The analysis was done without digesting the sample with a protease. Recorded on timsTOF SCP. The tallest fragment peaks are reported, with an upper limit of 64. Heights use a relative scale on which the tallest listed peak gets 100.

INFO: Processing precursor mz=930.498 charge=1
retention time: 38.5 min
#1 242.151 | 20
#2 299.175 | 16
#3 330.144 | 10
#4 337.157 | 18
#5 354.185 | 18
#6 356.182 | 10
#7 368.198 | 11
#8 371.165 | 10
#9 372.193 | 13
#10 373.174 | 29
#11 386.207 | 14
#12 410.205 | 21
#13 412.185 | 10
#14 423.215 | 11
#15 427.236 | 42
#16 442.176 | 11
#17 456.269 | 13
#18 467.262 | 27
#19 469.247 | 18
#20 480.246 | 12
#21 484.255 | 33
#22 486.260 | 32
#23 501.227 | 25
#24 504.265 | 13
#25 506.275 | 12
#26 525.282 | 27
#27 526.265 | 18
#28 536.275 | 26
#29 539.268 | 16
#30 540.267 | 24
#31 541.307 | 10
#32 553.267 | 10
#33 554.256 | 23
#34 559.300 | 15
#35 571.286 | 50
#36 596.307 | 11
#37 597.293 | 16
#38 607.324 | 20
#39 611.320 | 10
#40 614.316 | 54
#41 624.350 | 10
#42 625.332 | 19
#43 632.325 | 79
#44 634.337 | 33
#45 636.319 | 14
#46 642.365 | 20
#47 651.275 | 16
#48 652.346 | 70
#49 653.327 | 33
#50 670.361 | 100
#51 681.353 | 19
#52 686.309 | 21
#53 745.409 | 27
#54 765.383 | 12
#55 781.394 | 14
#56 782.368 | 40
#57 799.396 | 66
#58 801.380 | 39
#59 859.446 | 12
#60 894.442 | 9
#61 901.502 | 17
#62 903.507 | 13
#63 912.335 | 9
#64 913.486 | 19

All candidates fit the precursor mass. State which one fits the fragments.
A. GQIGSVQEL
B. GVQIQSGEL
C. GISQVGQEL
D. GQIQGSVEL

D

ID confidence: 99%
Assigned peaks:
242.151 → int. QI
299.175 → b3
372.193 → int. QGSV
373.174 → int. GSVE
386.207 → int. IQGS
410.205 → b4-NH3
427.236 → b4
484.255 → b5
486.260 → y5-H2O
504.265 → y5
553.267 → b6-H2O
554.256 → b6-NH3
571.286 → b6
614.316 → y6-H2O
632.325 → y6
642.365 → a7
652.346 → b7-H2O
653.327 → b7-NH3
670.361 → b7
745.409 → y7
781.394 → b8-H2O
782.368 → b8-NH3
799.396 → b8
913.486 → precursor-NH3